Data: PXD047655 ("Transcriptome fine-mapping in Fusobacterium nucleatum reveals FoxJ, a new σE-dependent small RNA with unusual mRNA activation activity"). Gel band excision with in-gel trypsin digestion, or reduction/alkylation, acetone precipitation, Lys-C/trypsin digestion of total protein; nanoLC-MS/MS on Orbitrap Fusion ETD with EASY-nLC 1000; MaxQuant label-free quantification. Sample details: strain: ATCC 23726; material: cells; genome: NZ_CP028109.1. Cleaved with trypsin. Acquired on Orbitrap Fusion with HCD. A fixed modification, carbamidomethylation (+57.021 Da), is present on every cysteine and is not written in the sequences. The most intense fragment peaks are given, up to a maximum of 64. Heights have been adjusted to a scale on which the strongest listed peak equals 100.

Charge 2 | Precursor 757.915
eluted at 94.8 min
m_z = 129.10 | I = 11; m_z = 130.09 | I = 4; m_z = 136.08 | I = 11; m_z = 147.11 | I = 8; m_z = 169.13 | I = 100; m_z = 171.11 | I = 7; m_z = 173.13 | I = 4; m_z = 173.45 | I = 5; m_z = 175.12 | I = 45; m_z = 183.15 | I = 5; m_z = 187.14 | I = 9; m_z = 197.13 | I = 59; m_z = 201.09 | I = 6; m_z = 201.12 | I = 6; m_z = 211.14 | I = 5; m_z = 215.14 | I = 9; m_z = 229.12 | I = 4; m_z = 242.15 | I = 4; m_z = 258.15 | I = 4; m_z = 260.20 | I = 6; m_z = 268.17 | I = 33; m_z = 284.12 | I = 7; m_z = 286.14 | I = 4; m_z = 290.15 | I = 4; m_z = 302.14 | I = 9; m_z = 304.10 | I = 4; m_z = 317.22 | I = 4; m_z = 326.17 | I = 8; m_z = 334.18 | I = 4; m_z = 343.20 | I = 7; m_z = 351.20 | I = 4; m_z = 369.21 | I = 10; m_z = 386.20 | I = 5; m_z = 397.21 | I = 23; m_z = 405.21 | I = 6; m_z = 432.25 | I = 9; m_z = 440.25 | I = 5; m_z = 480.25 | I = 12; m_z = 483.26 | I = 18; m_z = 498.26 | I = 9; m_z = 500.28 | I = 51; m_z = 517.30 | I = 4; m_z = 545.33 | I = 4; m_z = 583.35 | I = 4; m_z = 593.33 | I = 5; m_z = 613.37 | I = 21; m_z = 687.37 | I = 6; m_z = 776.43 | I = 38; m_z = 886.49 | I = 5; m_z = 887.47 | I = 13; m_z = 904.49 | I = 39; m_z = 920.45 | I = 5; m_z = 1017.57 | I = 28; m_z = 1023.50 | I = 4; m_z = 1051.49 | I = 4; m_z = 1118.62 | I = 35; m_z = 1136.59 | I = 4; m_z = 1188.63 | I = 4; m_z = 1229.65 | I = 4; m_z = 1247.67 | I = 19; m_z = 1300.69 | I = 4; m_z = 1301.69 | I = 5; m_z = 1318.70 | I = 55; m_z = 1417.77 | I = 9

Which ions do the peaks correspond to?
175.12 [y1] | 290.15 [y2] | 500.28 [y4] | 613.37 [y5] | 776.43 [y6] | 904.49 [y7] | 1017.57 [y8] | 1118.62 [y9] | 1247.67 [y10] | 1318.70 [y11] | 1417.77 [y12] | 197.13 [b2] | 268.17 [b3] | 397.21 [b4] | 498.26 [b5] | 386.20 [y3-NH3] | 483.26 [y4-NH3] | 886.49 [y7-H2O] | 887.47 [y7-NH3] | 1229.65 [y10-H2O] | 1300.69 [y11-H2O] | 480.25 [b5-H2O] | 593.33 [b6-H2O] | 169.13 [a2] | 369.21 [a4] | 171.11 [internal VA] | 183.15 [internal LP-CO] | 187.14 [internal TL-CO] | 201.09 [internal AE] | 201.12 [internal LD-CO] | 211.14 [internal LP] | 215.14 [internal TL] | 229.12 [internal LD] | 242.15 [internal LQ] | 284.12 [internal AET-H2O] | 302.14 [internal AET] | 326.17 [internal PLD] | 343.20 [internal TLQ] | 405.21 [internal LQY] | 136.08 [imm. Y] | 1301.69 [y11-H2O isotope]

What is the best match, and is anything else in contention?
PVAETLQYLPLDR
Estimated confidence: 99%
Could also be: -

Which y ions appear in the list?
y1, y2, y4, y5, y6, y7, y8, y9, y10, y11 and y12.

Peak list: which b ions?
b2, b3, b4 and b5.